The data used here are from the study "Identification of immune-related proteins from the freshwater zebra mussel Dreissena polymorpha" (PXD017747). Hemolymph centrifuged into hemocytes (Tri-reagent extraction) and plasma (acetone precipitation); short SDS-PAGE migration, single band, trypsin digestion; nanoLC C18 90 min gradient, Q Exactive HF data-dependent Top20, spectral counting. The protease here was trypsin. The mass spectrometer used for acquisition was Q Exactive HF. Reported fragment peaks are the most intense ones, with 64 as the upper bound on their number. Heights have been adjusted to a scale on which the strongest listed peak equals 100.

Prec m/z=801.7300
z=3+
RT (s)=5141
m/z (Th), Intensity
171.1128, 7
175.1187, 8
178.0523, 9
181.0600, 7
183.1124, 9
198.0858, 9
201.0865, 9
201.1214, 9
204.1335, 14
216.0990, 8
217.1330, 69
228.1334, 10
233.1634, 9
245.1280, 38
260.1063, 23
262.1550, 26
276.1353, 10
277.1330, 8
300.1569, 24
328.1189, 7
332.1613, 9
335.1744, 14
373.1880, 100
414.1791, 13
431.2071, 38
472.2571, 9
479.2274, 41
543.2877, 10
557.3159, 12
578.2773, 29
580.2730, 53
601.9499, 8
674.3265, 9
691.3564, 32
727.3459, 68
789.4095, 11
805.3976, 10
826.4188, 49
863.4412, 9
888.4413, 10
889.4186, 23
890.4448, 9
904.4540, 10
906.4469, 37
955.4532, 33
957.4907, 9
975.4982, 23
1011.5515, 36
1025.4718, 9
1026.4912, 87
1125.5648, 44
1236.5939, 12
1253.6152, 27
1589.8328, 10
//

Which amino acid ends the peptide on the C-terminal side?
Lysine, i.e. K.

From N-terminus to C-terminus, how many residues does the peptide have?
Number of residues: 21.

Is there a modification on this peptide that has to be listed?
Yes. The peptide carries the following: carbamylation on K3.

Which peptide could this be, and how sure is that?
MQK[Carbamyl]FLSQPFQVAEVFTGSMGK (prob. 0.90)

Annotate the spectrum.
int VA at 171.1128 | int LS-H2O at 183.1124 | int SQ-H2O at 198.0858 | int AE at 201.0865 | int LS at 201.1214 | y2+ at 204.1335 | int SQ at 216.0990 | int PF-CO at 217.1330 | int QV at 228.1334 | int PF at 245.1280 | b2+ at 260.1063 | int FQ at 276.1353 | int VAE at 300.1569 | y3+ at 335.1744 | int QPF at 373.1880 | b3-NH3+ at 414.1791 | b3+ at 431.2071 | int PFQV at 472.2571 | y5+ at 479.2274 | int PFQVA at 543.2877 | b4+ at 578.2773 | y6+ at 580.2730 | b5-NH3+ at 674.3265 | b5+ at 691.3564 | y7+ at 727.3459 | y8+ at 826.4188 | b7-H2O+ at 888.4413 | b7-NH3+ at 889.4186 | y17-H2O++ at 904.4540 | b7+ at 906.4469 | y9+ at 955.4532 | y10+ at 1026.4912 | y11+ at 1125.5648 | y12-NH3+ at 1236.5939 | y12+ at 1253.6152

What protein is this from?
ATP synthase subunit beta (DPMN_063231, A0A9D4HJY7), residues 455 to 475.

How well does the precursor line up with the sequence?
The calculated value is m/z 801.7327, and the resulting error is -3.4 ppm.